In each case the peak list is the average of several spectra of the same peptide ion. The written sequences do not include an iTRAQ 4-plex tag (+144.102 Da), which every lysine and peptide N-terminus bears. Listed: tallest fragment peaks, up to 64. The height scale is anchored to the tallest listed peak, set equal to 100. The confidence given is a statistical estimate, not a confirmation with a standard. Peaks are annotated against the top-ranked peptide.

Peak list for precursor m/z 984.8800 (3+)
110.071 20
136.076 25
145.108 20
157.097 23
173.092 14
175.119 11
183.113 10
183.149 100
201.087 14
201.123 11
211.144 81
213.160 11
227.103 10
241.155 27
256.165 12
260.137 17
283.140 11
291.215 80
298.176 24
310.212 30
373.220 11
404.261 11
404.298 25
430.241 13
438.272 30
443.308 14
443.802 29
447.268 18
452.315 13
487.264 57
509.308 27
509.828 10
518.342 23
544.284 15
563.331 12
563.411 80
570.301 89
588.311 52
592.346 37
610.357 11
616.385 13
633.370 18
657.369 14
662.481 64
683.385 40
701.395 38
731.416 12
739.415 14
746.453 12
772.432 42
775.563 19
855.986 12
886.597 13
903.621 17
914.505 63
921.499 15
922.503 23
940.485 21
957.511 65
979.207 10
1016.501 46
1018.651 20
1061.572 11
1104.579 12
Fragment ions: y1 +K = 291.215; y2 +K = 563.411; y3 +V = 662.481; y4 +I = 775.563; y5 +Q = 903.621; y5^2 = 452.315; y6 +D = 1018.651; y6^2 = 509.828; y8^2 +NV = 616.385; y13^2 = 855.986; b1 +D = 260.137; b2 +L = 373.220; b3 +N = 487.264; b4 +T = 588.311; b5 +L = 701.395; b6 +A = 772.432; b8 +ED = 1016.501; y5-NH3 = 886.597; y5-NH3^2 = 443.802; b4-H2O = 570.301; b5-H2O = 683.385; parent-NH3^3 = 979.207; internal AE-CO = 173.092; internal LS-H2O = 183.113; internal AE = 201.087; internal LS = 201.123; internal IV = 213.160; cleaved tag = 145.108
Proposed sequence: DLNTLAEDLLSSGTFNVDQIVKK
Estimated confidence: high
Other contenders: none
PTMs: only the fixed ones
Molecular formula: C122[13C]9H218N31[15N]3O42
Explained intensity: 49%
Order not shown by the fragments: E7-D8, S11-F15, N16-V17

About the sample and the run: The sample was taken from Plasmodium falciparum. Which fragmentation method? HCD.